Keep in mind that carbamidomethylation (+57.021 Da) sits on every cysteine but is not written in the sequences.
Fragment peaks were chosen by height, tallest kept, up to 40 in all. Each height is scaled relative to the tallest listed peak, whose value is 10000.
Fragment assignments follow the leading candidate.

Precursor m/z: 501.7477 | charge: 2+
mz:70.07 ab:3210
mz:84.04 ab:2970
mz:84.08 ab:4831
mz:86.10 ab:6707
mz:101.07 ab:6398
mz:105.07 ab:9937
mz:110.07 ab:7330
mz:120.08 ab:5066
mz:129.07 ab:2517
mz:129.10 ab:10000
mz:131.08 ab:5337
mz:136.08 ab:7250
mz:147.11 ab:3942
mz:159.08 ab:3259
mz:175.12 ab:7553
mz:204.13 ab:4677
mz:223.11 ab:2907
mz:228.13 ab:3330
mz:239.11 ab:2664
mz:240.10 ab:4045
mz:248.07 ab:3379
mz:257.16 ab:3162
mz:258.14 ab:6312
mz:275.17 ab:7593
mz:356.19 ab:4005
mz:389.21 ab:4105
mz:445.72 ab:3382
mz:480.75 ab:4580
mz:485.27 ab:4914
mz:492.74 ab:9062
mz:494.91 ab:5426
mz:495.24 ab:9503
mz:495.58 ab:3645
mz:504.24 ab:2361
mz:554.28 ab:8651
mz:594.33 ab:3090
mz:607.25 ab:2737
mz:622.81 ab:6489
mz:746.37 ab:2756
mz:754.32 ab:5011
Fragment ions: y1-H2O+ 129.10, precursor-H2O++ 492.74, immonium Y 136.08, a2+ 131.08, immonium F 120.08, immonium K-NH3 84.08, y2+ 204.13, y1+ 147.11, b2+ 159.08, y5+ 594.33
Best match: GTSYFKDGK - more likely than not
Precursor neutral mass: 1001.481 Da

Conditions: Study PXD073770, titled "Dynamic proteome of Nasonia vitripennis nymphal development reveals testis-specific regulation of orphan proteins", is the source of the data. Sample organism: Nasonia vitripennis. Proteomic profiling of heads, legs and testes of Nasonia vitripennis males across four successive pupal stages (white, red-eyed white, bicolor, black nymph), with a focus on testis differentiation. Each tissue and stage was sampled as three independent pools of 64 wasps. The peptides result from digestion with trypsin. Source instrument: Q Exactive HF.